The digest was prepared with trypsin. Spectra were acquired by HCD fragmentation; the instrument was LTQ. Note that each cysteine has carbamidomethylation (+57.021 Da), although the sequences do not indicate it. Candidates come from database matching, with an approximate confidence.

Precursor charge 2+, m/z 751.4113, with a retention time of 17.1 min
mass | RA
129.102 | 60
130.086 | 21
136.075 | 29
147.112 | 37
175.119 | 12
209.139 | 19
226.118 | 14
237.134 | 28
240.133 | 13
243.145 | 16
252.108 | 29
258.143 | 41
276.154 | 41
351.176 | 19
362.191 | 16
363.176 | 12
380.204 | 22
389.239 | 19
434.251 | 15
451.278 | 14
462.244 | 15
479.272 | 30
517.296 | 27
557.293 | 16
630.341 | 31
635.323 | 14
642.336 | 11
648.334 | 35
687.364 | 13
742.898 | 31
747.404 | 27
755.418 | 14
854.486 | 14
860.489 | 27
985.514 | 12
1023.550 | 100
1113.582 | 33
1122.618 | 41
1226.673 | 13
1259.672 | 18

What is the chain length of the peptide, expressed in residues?
The peptide has 13 residues.

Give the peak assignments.
y1-H2O = 129.102, y1-NH3 = 130.086, Y immonium = 136.075, y1 = 147.112, int(HV-CO) = 209.139, b2-NH3 = 226.118, int(HV) = 237.134, b2 = 243.145, int(NH) = 252.108, y2-H2O = 258.143, y2 = 276.154, int(NHV) = 351.176, b3-H2O = 362.191, b3-NH3 = 363.176, b3 = 380.204, y3 = 389.239, a4 = 451.278, b4-NH3 = 462.244, b4 = 479.272, y5 = 517.296, b10(2+) = 557.293, y11(2+) = 630.341, b5 = 642.336, y6 = 648.334, y12(2+) = 687.364, p-NH3(2+) = 742.898, y7 = 747.404, b6 = 755.418, b7 = 854.486, y8 = 860.489, y9 = 1023.550, b10 = 1113.582, y10 = 1122.618, b11 = 1226.673, y11 = 1259.672

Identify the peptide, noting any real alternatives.
1) KNHVYLVMGAIEK: confident

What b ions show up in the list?
b2, b3, b4, b5, b6, b7, b10 and b11.

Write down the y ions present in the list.
y1, y2, y3, y5, y6, y7, y8, y9, y10, y11 and y12.

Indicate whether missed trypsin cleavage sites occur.
n = 1; after K1.